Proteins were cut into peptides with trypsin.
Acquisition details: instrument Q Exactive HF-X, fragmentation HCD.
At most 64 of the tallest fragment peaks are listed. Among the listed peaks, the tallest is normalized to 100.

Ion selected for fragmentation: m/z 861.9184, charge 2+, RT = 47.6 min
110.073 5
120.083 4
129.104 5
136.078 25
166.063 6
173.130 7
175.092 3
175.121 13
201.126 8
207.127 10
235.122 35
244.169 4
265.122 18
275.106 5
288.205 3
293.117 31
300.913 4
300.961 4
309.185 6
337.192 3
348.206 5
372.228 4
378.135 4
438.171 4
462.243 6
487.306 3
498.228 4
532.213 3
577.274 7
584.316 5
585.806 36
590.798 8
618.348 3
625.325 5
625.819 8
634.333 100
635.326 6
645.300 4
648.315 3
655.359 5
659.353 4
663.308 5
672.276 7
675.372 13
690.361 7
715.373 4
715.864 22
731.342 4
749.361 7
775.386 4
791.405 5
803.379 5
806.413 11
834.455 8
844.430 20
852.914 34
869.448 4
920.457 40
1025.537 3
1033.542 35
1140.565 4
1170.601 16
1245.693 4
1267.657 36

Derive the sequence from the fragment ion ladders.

A precursor at m/z 861.9184 with charge 2+ means a neutral mass of 1721.822 Da.

y ladder (C-terminus first), start = water + proton (19.018):
y1 175.121: +156.103 = R
y2 288.205: +113.084 = L/I
y4 487.306: +199.101 = a gap that may be A + Q (this step gives no order)
y5 618.348: +131.042 = M
y6 675.372: +57.024 = G
y7 806.413: +131.041 = M
y8 920.457: +114.044 = N
y9 1033.542: +113.085 = L/I
y10 1170.601: +137.059 = H
y11 1267.657: +97.056 = P
Mass difference, last y ion to MH+: 455.17 = residues left unassigned

In the b series, reading runs from the N-terminus and begins at a proton (1.007):
b2 293.117: +292.110 = a gap that may be E + Y (this step gives no order)
b 803.379: +510.262 = residues left unassigned

b 293.117 plus y 1267.657 differs from the neutral mass plus two protons by 163.06 = Y

These singly charged ions give only part of the sequence: (292.110 Da)YPHLNMGM(199.101 Da)LR. L stands for leucine or isoleucine, which have the same mass.

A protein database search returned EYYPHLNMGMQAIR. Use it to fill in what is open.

The gap of 292.110 is EY, calculated 292.106.
The gap of 199.101 is QA, calculated 199.096.
Calculated mass 1721.802 Da; observed 1721.822 Da.

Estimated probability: 0.99
Identified fragments: {"y1": 175.121, "y2": 288.205, "y4": 487.306, "y5": 618.348, "y6": 675.372, "y7": 806.413, "y8": 920.457, "y9": 1033.542, "y10": 1170.601, "y10(2+)": 585.806, "y11": 1267.657, "y11(2+)": 634.333, "y12(2+)": 715.864, "b2": 293.117, "b6": 803.379, "y11-NH3(2+)": 625.819, "b2-H2O": 275.106, "b3-H2O": 438.171, "a2": 265.122, "a6": 775.386, "p-H2O(2+)": 852.914, "int. PH-CO": 207.127, "int. PH": 235.122, "int. PHL": 348.206, "imm H": 110.073, "imm Y": 136.078}